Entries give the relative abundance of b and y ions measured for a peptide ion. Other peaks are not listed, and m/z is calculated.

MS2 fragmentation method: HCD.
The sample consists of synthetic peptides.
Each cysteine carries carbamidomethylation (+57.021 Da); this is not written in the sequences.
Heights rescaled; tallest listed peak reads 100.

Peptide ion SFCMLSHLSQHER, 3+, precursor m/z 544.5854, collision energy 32
1106.570   4.2% = y9
993.486   12.1% = y8
976.438   0.9% = b8
906.454   9.1% = y7
863.354   0.4% = b7
772.858   2.8% = y12^2
769.395   18.4% = y6
699.324   100.0% = y11^2
656.311   26.8% = y5
619.309   37.6% = y10^2
569.279   10.1% = y4
553.789   29.6% = y9^2
526.179   0.6% = b4
497.247   30.2% = y8^2
453.731   18.7% = y7^2
441.220   9.5% = y3
395.138   9.4% = b3
385.201   9.9% = y6^2
328.659   1.0% = y5^2
304.162   3.6% = y2
235.108   17.6% = b2
221.114   1.1% = y3^2
175.119   9.2% = y1

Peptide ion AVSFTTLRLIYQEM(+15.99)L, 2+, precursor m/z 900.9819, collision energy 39
1522.826   18.4% = b13
1396.750   4.8% = y11
1393.784   17.6% = b12
1295.703   3.6% = y10
1265.725   34.2% = b11
1194.655   5.6% = y9
1102.662   51.2% = b10
1081.571   4.2% = y8
989.578   75.0% = b9
876.494   100.0% = b8
720.393   4.2% = b7
607.309   5.4% = b6
536.238   3.1% = y4
506.261   8.9% = b5
495.293   4.0% = b9^2
438.751   2.8% = b8^2
408.180   15.0% = y3
405.213   9.9% = b4
279.137   74.7% = y2
258.145   42.6% = b3
171.113   92.7% = b2
132.102   9.2% = y1

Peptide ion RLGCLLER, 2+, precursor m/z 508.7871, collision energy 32
860.466   55.5% = y7
842.455   68.6% = b7
747.382   32.0% = y6
713.413   37.0% = b6
690.360   3.6% = y5
600.329   34.6% = b5
530.330   4.6% = y4
487.245   16.1% = b4
417.246   3.3% = y3
357.210   1.6% = b6^2
304.162   4.4% = y2
300.668   2.7% = b5^2
270.192   2.8% = b2
244.126   2.3% = b4^2
175.119   100.0% = y1

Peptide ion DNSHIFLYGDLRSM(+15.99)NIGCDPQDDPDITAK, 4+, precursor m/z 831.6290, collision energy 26
1214.554   5.4% = y11
1162.516   10.4% = b10
1112.991   68.9% = b19^2
1099.527   29.4% = y10
1081.496   11.3% = y19^2
1055.478   10.6% = b18^2
1047.489   6.3% = b9
1002.474   12.6% = y9
990.468   10.1% = b8
975.462   18.8% = b17^2
946.952   25.6% = b16^2
890.410   39.3% = b15^2
874.415   31.4% = y8
833.388   10.7% = b14^2
827.405   29.5% = b7
759.388   16.4% = y7
716.354   8.5% = b12^2
714.321   6.1% = b6
644.361   30.4% = y6
607.780   9.6% = y11^2
567.252   16.6% = b5
550.267   100.0% = y10^2
495.738   4.7% = b8^2
454.168   10.3% = b4
432.282   3.2% = y4
322.684   3.1% = y6^2
319.198   8.2% = y3
218.150   3.2% = y2
147.113   11.5% = y1

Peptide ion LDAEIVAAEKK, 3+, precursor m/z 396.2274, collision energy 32
887.520   9.1% = y8
758.477   29.8% = y7
645.393   64.5% = y6
641.350   0.9% = b6
546.325   100.0% = y5
542.282   7.6% = b5
537.295   2.5% = y10^2
479.782   2.3% = y9^2
475.287   39.2% = y4
444.263   2.5% = y8^2
429.198   53.6% = b4
404.250   16.5% = y3
379.742   3.4% = y7^2
323.200   4.2% = y6^2
300.155   24.5% = b3
275.208   53.4% = y2
273.666   7.2% = y5^2
238.147   3.2% = y4^2
229.118   34.6% = b2
147.113   12.5% = y1
138.108   0.3% = y2^2

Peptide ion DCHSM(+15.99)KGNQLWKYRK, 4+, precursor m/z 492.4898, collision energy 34
893.536   4.3% = y6
780.452   41.0% = y5
777.914   4.1% = y12^2
660.880   15.5% = y10^2
647.191   6.4% = b5
617.975   9.2% = y14^3
596.833   65.4% = y9^2
594.372   70.3% = y4
594.250   8.0% = b10^2
568.322   11.2% = y8^2
564.631   52.8% = y13^3
537.708   14.9% = b9^2
518.945   25.5% = y12^3
500.156   12.2% = b4
489.934   6.6% = y11^3
466.277   100.0% = y3
447.271   11.9% = y6^2
440.923   10.2% = y10^3
416.657   2.7% = b7^2
413.124   19.2% = b3
398.224   4.1% = y9^3
390.729   20.4% = y5^2
388.147   3.4% = b6^2
358.808   3.2% = b9^3
324.099   1.2% = b5^2
303.214   7.4% = y2
297.690   15.1% = y4^2
276.065   24.3% = b2
250.582   1.2% = b4^2
233.642   5.7% = y3^2
147.113   35.6% = y1

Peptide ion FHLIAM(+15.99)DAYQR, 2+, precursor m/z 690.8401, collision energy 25
1206.561   2.1% = b10
1096.546   58.3% = y9
1078.503   1.7% = b9
983.461   41.6% = y8
915.439   2.0% = b8
870.377   39.6% = y7
844.402   3.9% = b7
799.340   10.1% = y6
729.375   3.0% = b6
652.305   6.1% = y5
617.306   27.1% = y10^2
582.340   7.6% = b5
548.776   1.7% = y9^2
537.278   10.5% = y4
511.303   19.1% = b4
466.241   3.7% = y3
435.692   0.5% = y7^2
398.219   68.7% = b3
303.178   2.4% = y2
285.135   100.0% = b2
175.119   4.6% = y1

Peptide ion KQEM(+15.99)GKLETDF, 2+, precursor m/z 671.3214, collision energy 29
1213.541   12.8% = y10
1085.482   17.7% = y9
1061.530   5.9% = b9
960.482   19.8% = b8
956.439   9.4% = y8
831.439   13.5% = b7
809.404   15.1% = y7
718.355   14.4% = b6
624.288   4.8% = y5
607.274   16.4% = y10^2
590.260   4.3% = b5
588.782   100.0% = b10^2
533.239   4.7% = b4
531.268   23.8% = b9^2
511.203   4.9% = y4
480.745   16.0% = b8^2
386.203   9.1% = b3
382.161   23.5% = y3
281.113   25.4% = y2
257.161   10.9% = b2
166.086   21.3% = y1

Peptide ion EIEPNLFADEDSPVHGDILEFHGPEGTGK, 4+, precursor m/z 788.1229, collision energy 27
1456.707   2.2% = y14
1341.128   2.0% = y25^2
1284.106   5.5% = y24^2
1227.564   17.9% = y23^2
1171.574   2.2% = y11
1154.030   22.0% = y22^2
1118.511   18.0% = y21^2
1060.998   8.6% = y20^2
1058.490   2.9% = y10
996.477   11.3% = y19^2
969.786   7.5% = y27^3
938.963   14.3% = y18^2
929.448   4.7% = y9
926.772   100.0% = y26^3
895.447   18.4% = y17^2
894.421   8.3% = y25^3
856.406   17.5% = y24^3
846.921   3.2% = y16^2
843.425   2.2% = b7
818.712   69.3% = y23^3
797.386   13.0% = y15^2
782.379   8.2% = y8
769.689   69.4% = y22^3
746.010   24.1% = y21^3
728.857   7.5% = y14^2
707.668   11.9% = y20^3
664.653   2.8% = y19^3
645.320   20.1% = y7
642.833   4.8% = y12^2
626.311   20.7% = y18^3
597.300   5.2% = y17^3
588.299   5.6% = y6
583.272   7.8% = b5
531.927   2.7% = y15^3
529.749   2.3% = y10^2
465.227   8.1% = y9^2
391.693   5.3% = y8^2
372.177   16.2% = b3
362.203   4.3% = y4
243.134   32.0% = b2
204.134   1.4% = y2
147.113   3.0% = y1